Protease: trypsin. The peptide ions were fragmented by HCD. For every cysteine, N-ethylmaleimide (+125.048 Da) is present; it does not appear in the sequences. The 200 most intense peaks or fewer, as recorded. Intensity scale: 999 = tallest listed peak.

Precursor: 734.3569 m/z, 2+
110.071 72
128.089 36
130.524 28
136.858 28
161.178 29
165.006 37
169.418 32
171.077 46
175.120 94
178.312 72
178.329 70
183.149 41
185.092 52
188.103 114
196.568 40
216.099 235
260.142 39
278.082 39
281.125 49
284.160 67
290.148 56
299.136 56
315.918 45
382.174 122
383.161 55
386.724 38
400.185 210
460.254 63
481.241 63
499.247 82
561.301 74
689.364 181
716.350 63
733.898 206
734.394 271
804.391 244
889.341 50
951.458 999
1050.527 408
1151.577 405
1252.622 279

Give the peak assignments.
m/z 175.120: y(1)
m/z 188.103: a(2)
m/z 216.099: b(2)
m/z 290.148: y(2)
m/z 299.136: b(3)-H2O
m/z 400.185: b(4)-H2O
m/z 460.254: y(4)
m/z 561.301: y(5)
m/z 689.364: y(6)
m/z 804.391: y(7)
m/z 951.458: y(8)
m/z 1050.527: y(9)
m/z 1151.577: y(10)
m/z 1252.622: y(11)

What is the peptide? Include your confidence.
NTTTVFDQTGIDR [99%]

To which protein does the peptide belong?
Vacuolar protein sorting-associated protein VPS13 (Rt10032_c01g0159, A0A511K717, Rhodotorula toruloides), residues 3120 to 3132; the same sequence is also encoded elsewhere (other genes: 3).

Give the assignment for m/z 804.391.
m/z 804.391 corresponds to y(7), i.e. the last 7 residues (DQTGIDR), charge 1+.

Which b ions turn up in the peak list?
b2.

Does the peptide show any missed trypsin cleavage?
No missed sites.